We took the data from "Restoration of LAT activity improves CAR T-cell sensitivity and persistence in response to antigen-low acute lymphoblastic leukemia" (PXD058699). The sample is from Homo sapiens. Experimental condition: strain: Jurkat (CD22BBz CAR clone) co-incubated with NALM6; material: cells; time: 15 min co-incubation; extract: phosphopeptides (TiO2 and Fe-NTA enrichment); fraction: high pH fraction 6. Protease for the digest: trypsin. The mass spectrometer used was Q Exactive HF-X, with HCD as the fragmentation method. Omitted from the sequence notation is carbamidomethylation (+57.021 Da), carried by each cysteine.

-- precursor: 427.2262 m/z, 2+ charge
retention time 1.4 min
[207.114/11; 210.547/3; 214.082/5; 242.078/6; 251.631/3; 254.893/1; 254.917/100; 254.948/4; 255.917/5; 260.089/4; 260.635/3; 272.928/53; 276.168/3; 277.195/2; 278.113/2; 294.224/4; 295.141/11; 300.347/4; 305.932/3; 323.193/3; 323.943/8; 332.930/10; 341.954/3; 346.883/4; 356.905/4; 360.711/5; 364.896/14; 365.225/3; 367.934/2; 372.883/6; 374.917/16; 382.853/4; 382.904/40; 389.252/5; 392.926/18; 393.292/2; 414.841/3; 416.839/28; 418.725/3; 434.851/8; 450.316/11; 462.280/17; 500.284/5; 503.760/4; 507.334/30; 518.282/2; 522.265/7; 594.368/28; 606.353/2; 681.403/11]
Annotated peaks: {"y2": 294.22, "y3": 393.29, "y4": 450.32, "y5": 507.33, "y6": 594.37, "y7": 681.40, "b3": 260.09, "y2-NH3": 277.20, "y8-H2O++": 360.71, "b3-H2O": 242.08}
Candidate peptides:
- DGSSGGVIR(+6.02)	very strong
Elemental formula: C27[13C]6H58N12O14
Calculated mass: 852.4397 Da
Mass error: -2.1 ppm
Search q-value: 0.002
Taxon: Homo sapiens
Measured neutral mass: 852.438 Da
Stretches of unproven order: D1-G2, I8-R9